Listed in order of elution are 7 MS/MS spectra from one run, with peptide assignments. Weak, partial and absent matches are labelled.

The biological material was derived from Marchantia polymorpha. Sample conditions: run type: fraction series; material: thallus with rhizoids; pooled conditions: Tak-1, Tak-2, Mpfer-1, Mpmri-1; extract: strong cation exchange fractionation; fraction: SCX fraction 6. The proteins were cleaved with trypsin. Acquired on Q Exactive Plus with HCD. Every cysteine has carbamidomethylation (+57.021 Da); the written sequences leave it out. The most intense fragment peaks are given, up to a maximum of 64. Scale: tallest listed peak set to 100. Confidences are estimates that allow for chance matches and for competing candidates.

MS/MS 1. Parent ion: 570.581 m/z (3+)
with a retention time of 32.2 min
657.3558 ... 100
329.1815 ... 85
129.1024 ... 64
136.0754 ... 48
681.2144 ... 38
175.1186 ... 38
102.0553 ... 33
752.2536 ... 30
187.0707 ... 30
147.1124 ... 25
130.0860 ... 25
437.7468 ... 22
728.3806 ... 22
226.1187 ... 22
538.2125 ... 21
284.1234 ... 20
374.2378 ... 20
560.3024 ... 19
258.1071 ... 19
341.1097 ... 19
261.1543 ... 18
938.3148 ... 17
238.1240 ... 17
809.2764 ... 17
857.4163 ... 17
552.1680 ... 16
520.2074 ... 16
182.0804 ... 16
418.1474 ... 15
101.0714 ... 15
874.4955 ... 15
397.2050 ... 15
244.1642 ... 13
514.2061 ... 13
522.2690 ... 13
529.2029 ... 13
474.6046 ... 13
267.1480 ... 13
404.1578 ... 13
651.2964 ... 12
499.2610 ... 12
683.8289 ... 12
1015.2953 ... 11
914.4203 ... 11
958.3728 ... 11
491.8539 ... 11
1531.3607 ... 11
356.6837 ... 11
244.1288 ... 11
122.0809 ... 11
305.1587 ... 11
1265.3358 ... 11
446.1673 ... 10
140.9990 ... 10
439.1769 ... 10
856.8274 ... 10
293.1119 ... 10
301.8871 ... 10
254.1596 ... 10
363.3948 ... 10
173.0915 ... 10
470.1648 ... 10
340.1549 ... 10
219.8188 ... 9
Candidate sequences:
  LRNDEATEAPGEINK plus an iron(III) ion in place of three protons (+52.911 Da), site not determined (90%)
Peak annotations: 102.0553 imm. E | 129.1024 y1-18 | 130.0860 y1-17 | 147.1124 y1 | 226.1187 int. APG | 244.1288 y2-17 | 261.1543 y2 | 284.1234 int. PGE | 329.1815 y6^2 | 341.1097 b5^2 | 374.2378 y3 | 397.2050 int. PGEI | 418.1474 b7-18^2 | 552.1680 b4 | 560.3024 y5 | 657.3558 y6 | 681.2144 b5 | 728.3806 y7 | 752.2536 b6

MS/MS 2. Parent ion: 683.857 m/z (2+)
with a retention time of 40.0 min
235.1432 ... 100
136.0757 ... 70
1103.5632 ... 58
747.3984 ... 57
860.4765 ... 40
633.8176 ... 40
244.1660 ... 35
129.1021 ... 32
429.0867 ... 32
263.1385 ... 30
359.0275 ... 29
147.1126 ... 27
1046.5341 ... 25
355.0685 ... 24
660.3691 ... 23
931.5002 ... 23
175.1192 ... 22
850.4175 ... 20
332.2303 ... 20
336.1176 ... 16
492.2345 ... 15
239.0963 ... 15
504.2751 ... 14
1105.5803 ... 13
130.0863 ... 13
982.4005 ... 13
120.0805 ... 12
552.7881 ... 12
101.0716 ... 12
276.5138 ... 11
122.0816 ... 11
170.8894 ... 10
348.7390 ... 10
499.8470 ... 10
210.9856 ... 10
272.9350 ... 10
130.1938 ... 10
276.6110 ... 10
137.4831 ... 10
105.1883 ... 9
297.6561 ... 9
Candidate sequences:
  VYGDALSGVGDGKK selected as M+1 (99%)
Molecular formula: C59H96N16O21
Intensity explained: 59%
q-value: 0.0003
Peak annotations: 129.1021 y1-18 | 130.0863 y1-17 | 136.0757 imm. Y | 147.1126 y1 | 235.1432 a2 | 263.1385 b2 | 332.2303 y3 | 336.1176 int. YGD | 504.2751 y5 | 633.8176 y13^2 | 660.3691 y7 | 747.3984 y8 | 860.4765 y9 | 1046.5341 y11 | 1103.5632 y12

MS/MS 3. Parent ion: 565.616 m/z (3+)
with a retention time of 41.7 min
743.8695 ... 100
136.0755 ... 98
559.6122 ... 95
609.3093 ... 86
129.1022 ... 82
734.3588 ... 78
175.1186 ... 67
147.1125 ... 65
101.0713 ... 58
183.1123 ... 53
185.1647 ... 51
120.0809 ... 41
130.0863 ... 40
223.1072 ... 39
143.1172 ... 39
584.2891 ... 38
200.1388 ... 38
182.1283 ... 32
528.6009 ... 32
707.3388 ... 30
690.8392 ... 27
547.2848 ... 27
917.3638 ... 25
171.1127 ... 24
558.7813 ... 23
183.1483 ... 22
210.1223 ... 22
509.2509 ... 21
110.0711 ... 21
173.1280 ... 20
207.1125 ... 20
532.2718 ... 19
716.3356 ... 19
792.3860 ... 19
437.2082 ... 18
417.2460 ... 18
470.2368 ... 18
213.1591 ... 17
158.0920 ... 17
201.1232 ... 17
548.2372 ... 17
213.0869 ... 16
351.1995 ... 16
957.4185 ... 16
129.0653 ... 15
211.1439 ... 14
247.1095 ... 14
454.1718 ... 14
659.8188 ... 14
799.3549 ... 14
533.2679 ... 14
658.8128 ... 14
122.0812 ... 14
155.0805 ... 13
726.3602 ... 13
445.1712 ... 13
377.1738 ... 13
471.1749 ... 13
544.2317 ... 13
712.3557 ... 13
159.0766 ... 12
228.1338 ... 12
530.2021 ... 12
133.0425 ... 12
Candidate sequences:
  QVSYTVVRDDN[Deamidated]GNVK (98%)
Molecular formula: C71H115N21O27
Intensity explained: 41%
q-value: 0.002
Peak annotations: 101.0713 a1 | 129.1022 y1-18 | 130.0863 y1-17 | 136.0755 imm. Y | 147.1125 y1 | 200.1388 a2 | 210.1223 b2-18 | 228.1338 b2 | 417.2460 y4 | 509.2509 y9^2 | 532.2718 y5 | 558.7813 y10^2 | 559.6122 precursor-18^3 | 609.3093 y11^2 | 690.8392 y12^2 | 734.3588 y13^2

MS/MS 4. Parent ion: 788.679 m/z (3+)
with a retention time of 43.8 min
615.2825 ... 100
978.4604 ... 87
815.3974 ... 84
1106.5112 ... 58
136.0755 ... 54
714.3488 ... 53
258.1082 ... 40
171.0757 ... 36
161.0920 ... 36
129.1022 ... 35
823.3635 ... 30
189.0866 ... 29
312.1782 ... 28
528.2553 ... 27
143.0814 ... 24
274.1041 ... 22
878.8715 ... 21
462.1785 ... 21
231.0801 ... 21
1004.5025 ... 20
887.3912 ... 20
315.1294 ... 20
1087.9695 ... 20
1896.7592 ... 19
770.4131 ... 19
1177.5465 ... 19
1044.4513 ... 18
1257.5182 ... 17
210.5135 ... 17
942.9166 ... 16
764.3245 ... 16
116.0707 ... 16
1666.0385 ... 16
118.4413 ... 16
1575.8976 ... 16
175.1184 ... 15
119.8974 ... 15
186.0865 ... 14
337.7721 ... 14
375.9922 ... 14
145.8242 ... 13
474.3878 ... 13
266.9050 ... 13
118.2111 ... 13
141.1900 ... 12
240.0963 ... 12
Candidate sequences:
  STSGEQQGYM[Oxidation]TAQYTVSSEHR selected as M+1 (99%)
Molecular formula: C96H147N29O39S
Intensity explained: 70%
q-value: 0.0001
Peak annotations: 136.0755 imm. Y | 161.0920 a2 | 171.0757 b2-18 | 175.1184 y1 | 186.0865 int. QG | 189.0866 b2 | 258.1082 b3-18 | 274.1041 int. SGE | 312.1782 y2 | 315.1294 b4-18 | 462.1785 b5 | 528.2553 y4 | 615.2825 y5 | 714.3488 y6 | 815.3974 y7 | 823.3635 y14^2 | 878.8715 y15-17^2 | 887.3912 y15^2 | 942.9166 y16-17^2 | 978.4604 y8 | 1044.4513 y18^2 | 1087.9695 y19^2 | 1106.5112 y9 | 1177.5465 y10

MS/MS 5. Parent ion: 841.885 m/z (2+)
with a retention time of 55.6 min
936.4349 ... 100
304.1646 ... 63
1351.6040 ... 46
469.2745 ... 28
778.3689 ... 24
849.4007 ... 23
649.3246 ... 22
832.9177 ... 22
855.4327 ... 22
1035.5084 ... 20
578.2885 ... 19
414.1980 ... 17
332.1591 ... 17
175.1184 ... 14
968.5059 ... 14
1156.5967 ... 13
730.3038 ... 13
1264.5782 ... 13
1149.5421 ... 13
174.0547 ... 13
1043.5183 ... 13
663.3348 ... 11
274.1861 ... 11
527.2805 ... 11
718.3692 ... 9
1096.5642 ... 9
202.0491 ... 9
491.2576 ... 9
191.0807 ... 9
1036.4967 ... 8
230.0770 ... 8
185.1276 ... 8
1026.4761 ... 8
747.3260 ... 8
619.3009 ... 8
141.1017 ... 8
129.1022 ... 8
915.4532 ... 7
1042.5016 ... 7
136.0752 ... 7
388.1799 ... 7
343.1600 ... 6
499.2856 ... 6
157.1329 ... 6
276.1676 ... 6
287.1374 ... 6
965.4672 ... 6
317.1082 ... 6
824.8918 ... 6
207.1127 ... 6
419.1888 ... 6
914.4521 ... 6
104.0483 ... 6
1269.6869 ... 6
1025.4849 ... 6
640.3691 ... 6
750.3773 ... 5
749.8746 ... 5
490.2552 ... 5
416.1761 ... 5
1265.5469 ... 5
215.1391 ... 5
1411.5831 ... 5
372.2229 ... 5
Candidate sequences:
  W[Dioxidation]ISDNVSAEASSQTR (90%)
Molecular formula: C68H107N21O29
Intensity explained: 54%
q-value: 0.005
Peak annotations: 175.1184 y1 | 191.0807 a1 | 230.0770 int. DN | 276.1676 y2 | 304.1646 a2 | 317.1082 int. SDN | 332.1591 b2 | 416.1761 int. SDNV | 419.1888 b3 | 491.2576 y4 | 578.2885 y5 | 649.3246 y6 | 730.3038 b6-17 | 747.3260 b6 | 778.3689 y7 | 849.4007 y8 | 936.4349 y9 | 1035.5084 y10 | 1149.5421 y11 | 1264.5782 y12 | 1351.6040 y13

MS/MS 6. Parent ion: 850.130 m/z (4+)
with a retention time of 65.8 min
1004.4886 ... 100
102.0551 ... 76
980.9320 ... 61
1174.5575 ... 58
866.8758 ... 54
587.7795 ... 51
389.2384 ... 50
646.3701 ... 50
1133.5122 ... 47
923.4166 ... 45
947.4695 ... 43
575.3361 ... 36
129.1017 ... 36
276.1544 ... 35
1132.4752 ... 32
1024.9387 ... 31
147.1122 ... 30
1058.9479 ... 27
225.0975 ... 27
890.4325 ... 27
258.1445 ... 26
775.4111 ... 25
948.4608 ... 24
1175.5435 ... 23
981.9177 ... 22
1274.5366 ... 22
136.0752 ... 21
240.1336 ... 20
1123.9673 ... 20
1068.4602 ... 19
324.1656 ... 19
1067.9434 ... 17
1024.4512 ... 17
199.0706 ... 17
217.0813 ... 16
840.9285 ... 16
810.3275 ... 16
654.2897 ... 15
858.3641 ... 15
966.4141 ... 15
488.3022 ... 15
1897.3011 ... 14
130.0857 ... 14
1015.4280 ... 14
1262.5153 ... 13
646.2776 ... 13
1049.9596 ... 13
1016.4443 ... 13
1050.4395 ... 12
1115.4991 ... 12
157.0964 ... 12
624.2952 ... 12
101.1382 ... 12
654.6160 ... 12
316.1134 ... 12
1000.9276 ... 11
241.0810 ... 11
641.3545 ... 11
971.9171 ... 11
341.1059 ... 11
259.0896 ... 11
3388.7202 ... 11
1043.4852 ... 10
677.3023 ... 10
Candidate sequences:
  VGGGSSSNGNKN[Deamidated]GHSDYLLDSSEEGGDEASVIEK selected as M+1 (65%)
  VGGGSSSNGN[Deamidated]KNGHSDYLLDSSEEGGDEASVIEK selected as M+1 (15%)
  VGGGSSSN[Deamidated]GNKNGHSDYLLDSSEEGGDEASVIEK selected as M+1 (10%)
Peak annotations (top candidate): 102.0551 imm. E | 129.1017 a2 | 130.0857 y1-17 | 136.0752 imm. Y | 147.1122 y1 | 157.0964 b2 | 199.0706 int. SE-18 | 217.0813 int. SE | 225.0975 int. HS | 241.0810 int. EE-18 | 258.1445 y2-18 | 259.0896 int. EE | 276.1544 y2 | 316.1134 int. EEG | 389.2384 y3 | 488.3022 y4 | 575.3361 y5 | 646.2776 b8 | 646.3701 y6 | 654.2897 b20^3 | 775.4111 y7 | 810.3275 b17^2 | 858.3641 b18-17^2 | 866.8758 b18^2 | 890.4325 y8 | 923.4166 b19^2 | 947.4695 y9 | 971.9171 b20-18^2 | 980.9320 b20^2 | 1004.4886 y10 | 1015.4280 b21-18^2 | 1024.4512 b21^2 | 1058.9479 b22-18^2 | 1123.9673 b23-17^2 | 1132.4752 b23^2 | 1133.5122 y11

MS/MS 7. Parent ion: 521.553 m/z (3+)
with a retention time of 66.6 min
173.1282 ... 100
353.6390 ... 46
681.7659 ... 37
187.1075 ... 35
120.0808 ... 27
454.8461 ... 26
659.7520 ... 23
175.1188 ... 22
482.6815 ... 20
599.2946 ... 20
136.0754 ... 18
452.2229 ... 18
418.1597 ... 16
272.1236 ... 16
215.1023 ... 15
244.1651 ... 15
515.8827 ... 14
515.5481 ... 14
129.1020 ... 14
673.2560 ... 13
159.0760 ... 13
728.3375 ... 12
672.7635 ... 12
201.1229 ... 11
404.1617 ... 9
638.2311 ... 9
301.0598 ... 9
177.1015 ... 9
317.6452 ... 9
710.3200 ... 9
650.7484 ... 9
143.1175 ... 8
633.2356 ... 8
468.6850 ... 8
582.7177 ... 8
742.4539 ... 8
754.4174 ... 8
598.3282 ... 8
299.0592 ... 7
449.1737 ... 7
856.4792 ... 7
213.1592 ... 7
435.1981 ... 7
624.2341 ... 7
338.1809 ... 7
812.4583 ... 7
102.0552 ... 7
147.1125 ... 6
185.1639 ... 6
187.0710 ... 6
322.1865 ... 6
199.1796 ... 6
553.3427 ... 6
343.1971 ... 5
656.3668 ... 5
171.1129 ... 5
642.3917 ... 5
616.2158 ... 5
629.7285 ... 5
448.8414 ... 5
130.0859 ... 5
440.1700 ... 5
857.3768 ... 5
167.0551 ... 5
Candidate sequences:
  SIPTGPDEEFNYR + a calcium ion in place of two protons (+37.947 Da) (site open) (90%)
Peak annotations: 102.0552 imm. E | 120.0808 imm. F | 136.0754 imm. Y | 159.0760 int. TG | 173.1282 a2 | 175.1188 y1 | 201.1229 b2 | 338.1809 y2 | 435.1981 y3-17 | 452.2229 y3 | 454.8461 y11^3 | 515.5481 precursor-18^3 | 515.8827 precursor-17^3 | 582.7177 y9^2 | 599.2946 y4 | 624.2341 y10-18^2 | 633.2356 y10^2 | 672.7635 y11-18^2 | 673.2560 y11-17^2 | 681.7659 y11^2 | 710.3200 y5-18 | 728.3375 y5 | 857.3768 y6